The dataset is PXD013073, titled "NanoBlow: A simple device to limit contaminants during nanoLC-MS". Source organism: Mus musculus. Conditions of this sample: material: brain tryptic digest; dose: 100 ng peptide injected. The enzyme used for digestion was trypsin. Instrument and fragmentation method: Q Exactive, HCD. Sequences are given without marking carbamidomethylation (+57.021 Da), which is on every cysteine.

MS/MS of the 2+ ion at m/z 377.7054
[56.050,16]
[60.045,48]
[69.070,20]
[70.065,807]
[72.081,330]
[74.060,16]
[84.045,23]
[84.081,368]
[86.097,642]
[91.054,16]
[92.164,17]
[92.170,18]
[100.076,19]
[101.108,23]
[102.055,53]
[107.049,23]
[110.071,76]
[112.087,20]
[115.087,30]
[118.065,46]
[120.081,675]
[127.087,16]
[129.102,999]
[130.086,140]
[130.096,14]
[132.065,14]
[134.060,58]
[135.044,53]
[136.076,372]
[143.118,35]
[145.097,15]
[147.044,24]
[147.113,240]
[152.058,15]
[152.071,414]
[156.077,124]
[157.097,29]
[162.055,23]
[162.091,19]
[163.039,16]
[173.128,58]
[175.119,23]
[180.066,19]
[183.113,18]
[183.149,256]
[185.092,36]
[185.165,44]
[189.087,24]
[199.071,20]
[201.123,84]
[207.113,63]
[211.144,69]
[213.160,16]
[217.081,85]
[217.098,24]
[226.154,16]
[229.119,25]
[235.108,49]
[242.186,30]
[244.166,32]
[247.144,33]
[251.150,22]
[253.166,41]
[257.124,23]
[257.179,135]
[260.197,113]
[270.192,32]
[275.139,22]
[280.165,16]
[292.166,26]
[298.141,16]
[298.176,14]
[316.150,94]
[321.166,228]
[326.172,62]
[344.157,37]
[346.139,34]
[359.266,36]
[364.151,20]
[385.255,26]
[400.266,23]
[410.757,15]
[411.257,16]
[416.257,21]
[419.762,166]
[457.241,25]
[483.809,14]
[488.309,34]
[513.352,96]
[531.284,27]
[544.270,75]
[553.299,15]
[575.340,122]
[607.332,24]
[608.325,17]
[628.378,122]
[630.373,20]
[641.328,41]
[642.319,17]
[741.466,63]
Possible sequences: {"IPSISTH": "80%", "something unlisted": "20%"}
Precursor neutral mass: 753.396 Da
What each peak is:
60.045 imm S
70.065 imm P
74.060 imm T
86.097 imm L/I
110.071 imm H
156.077 y1
183.149 a2
211.144 b2
257.124 y2
280.165 b3-H2O
298.176 b3
321.166 y6^2+
344.157 y3
411.257 b4
457.241 y4
544.270 y5
641.328 y6